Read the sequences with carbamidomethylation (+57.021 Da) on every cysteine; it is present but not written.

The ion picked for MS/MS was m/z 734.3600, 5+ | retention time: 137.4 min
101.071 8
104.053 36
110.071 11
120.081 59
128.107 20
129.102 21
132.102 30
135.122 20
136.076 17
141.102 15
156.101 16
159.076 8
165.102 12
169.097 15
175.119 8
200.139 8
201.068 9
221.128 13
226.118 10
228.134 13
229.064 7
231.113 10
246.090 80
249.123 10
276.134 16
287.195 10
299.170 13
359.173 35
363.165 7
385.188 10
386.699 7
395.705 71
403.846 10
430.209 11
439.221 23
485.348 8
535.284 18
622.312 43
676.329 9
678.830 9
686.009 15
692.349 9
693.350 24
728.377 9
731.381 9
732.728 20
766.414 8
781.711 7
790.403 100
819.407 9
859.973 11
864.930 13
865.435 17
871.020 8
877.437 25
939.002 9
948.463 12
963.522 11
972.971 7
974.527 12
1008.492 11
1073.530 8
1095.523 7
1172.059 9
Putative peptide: MNLASEPQEVLHIGSAHNRSAMPFTASPASSTTAR with an M+1 precursor, probability 90%
Modifications: none; Explained intensity: 63%; Source protein: PDZ and LIM domain protein 1 (PDLIM1, O00151); Residues the ladder does not order: M1-N2, S5-T25, S31-A34
Fragment matches: 790.403 = y_8; 246.090 = b_2; 395.705 = y_8^2+; 120.081 = Imm-F; 622.312 = y_6; 104.053 = Imm-M; 359.173 = b_3; 877.437 = y_9; 693.350 = y_7; 439.221 = y_9^2+; 535.284 = y_5; 141.102 = int(PA-28); 169.097 = int(PA); 228.134 = int(NL); 221.128 = int(FT-28); 299.170 = int(NLA); 948.463 = y_10; 165.102 = y_3-18^2+; 430.209 = b_4; 110.071 = Imm-H; 249.123 = int(FT); 231.113 = int(FT-18); 226.118 = int(PQ); 676.329 = y_7-17; 175.119 = y_1; 101.071 = Imm-Q; 159.076 = int(AS); 200.139 = int(NL-28); 229.064 = b_2-17; 386.699 = y_8-18^2+

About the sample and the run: The origin of the sample is Homo sapiens. The digesting enzyme was trypsin. Tandem mass spectra were obtained by HCD.